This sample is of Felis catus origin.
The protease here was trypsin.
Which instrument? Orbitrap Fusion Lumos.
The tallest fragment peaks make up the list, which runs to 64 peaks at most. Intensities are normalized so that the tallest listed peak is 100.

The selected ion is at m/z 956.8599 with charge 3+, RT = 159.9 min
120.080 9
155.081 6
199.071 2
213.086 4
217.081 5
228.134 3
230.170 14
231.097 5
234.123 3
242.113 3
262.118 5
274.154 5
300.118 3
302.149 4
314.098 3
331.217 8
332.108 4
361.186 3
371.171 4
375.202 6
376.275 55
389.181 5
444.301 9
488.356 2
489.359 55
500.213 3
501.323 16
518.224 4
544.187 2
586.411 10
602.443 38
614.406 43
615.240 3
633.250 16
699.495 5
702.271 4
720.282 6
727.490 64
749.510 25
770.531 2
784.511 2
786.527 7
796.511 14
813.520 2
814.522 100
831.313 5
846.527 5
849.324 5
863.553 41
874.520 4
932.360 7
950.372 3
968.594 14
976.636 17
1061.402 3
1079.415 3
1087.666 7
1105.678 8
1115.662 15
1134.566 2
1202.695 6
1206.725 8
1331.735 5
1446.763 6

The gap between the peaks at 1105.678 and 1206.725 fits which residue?
Subtraction gives 101.047, which matches the residue mass of threonine (T) (101.048).

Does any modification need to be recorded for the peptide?
Yes, specifically a TMT 6/10/11-plex tag on the N-terminus and a TMT 6/10/11-plex tag on K22.

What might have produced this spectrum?
(+229.16)-TIGLLSPGFSEDSETEINFLLK(+229.16) (99%)

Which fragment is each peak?
ion	m/z
Imm-F	120.080
internal-PG	155.081
internal-SE-H2O	199.071
internal-ET-H2O	213.086
internal-SE	217.081
internal-IN	228.134
cleaved tag	230.170
internal-ET	231.097
internal-NF-CO	234.123
internal-SPG	242.113
internal-NF	262.118
internal-PGF	302.149
internal-SED-H2O	314.098
b1	331.217
internal-SED	332.108
internal-INF	375.202
y1	376.275
internal-SPGF	389.181
b2	444.301
y2	489.359
b3	501.323
internal-PGFSE	518.224
a4	586.411
y3	602.443
b4	614.406
internal-PGFSED	633.250
a5	699.495
b5	727.490
y4	749.510
a6	786.527
b6-H2O	796.511
b6	814.522
y5-NH3	846.527
y5	863.553
b8	968.594
y6	976.636
y7-H2O	1087.666
y7	1105.678
b9	1115.662
b10	1202.695
y8	1206.725
b11	1331.735
b12	1446.763